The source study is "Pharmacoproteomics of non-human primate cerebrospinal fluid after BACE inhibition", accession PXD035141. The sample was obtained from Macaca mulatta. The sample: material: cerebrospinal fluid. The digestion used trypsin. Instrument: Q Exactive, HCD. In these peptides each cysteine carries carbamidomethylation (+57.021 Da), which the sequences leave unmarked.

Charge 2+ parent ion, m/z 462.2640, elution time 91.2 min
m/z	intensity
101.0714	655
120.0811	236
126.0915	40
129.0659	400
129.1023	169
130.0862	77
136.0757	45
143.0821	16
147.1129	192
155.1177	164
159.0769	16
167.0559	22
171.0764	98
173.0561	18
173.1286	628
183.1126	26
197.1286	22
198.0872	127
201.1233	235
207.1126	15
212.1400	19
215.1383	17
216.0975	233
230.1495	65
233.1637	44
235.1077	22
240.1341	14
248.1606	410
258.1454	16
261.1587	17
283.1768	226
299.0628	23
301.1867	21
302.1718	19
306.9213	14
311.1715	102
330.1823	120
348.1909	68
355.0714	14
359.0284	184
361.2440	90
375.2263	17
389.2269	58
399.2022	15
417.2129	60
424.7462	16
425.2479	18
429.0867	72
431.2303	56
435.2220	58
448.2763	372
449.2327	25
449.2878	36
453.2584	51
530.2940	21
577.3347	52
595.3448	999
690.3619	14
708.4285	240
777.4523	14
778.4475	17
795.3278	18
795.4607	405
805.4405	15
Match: GASLFSITK
Confidence: firm, 99%
Monoisotopic mass: 922.5124 Da
Mass error: +1.2 ppm
Share of listed intensity explained: 83%
Cleavages seen: 7 of 8
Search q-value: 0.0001
From protein: Plasminogen (PLG, P12545)
Position in protein: 30-38
Organism: Macaca mulatta
Observed mass: 922.513 Da
Residues the ladder does not order: G1-A2
Annotation:
m/z 101.0714: a2+
m/z 120.0811: F immonium
m/z 129.0659: b2+
m/z 129.1023: y1-H2O+
m/z 130.0862: y1-NH3+
m/z 147.1129: y1+
m/z 159.0769: internal AS
m/z 173.1286: internal SL-CO
m/z 183.1126: internal SL-H2O
m/z 197.1286: internal IT-H2O
m/z 198.0872: b3-H2O+
m/z 201.1233: internal SL
m/z 207.1126: internal FS-CO
m/z 215.1383: internal IT
m/z 216.0975: b3+
m/z 230.1495: y2-H2O+
m/z 233.1637: internal LF-CO
m/z 235.1077: internal FS
m/z 248.1606: y2+
m/z 261.1587: internal LF
m/z 302.1718: internal SIT
m/z 311.1715: b4-H2O+
m/z 330.1823: internal SLF-H2O
m/z 348.1909: internal SLF
m/z 361.2440: y3+
m/z 389.2269: y7-H2O++
m/z 424.7462: y8-H2O++
m/z 435.2220: internal SLFS
m/z 448.2763: y4+
m/z 453.2584: p-H2O++
m/z 577.3347: y5-H2O+
m/z 595.3448: y5+
m/z 708.4285: y6+
m/z 777.4523: y7-H2O+
m/z 795.4607: y7+